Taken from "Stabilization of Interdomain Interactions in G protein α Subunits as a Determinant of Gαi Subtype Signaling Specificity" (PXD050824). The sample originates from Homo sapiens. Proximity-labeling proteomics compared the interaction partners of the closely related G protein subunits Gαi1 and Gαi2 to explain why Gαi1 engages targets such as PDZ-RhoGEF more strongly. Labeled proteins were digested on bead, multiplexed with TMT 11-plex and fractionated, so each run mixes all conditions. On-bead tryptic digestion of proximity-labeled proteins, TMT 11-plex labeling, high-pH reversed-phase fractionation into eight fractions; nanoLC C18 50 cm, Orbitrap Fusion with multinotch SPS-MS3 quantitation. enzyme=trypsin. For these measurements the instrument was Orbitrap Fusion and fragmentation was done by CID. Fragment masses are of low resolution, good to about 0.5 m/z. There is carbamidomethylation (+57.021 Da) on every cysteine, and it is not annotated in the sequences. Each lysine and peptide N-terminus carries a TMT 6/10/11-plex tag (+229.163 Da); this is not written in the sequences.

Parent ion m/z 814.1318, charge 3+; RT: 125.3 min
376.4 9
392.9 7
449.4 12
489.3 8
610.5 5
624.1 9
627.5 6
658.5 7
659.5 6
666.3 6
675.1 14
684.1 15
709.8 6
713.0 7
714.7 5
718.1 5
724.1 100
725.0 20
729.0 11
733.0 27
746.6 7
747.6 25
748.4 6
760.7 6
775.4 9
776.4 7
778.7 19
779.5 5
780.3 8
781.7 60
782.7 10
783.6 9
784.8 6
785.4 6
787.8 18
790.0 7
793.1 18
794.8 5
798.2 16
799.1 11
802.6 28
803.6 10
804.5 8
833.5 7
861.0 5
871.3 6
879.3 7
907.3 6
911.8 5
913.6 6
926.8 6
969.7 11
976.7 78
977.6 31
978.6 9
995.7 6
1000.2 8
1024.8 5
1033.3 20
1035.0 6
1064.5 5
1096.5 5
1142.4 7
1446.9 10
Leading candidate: KQS(ph)LPATSIPTPASFK
Certainty: 60%
Could also be: KQSLPATS(ph)IPTPASFK (confidence 25%); KQSLPAT(ph)SIPTPASFK (confidence 10%)
Source protein: E3 SUMO-protein ligase RanBP2 (RANBP2, P49792) | Residues: 1507-1522 | Taxon: Homo sapiens
Assigned peaks (best match): y1 (376.4); y3 (610.5); y5 (778.7); y7 (976.7); y11++ (675.1); y13++ (780.3); b4 (995.7); b15++ (1033.3); y5-H2O (760.7); b3-H3PO4++ (392.9); b4-H3PO4++ (449.4); b8-H3PO4++ (627.5); b9-H2O (1446.9); b9-H3PO4++ (684.1); b13-H2O++ (907.3); y7 isotope (977.6)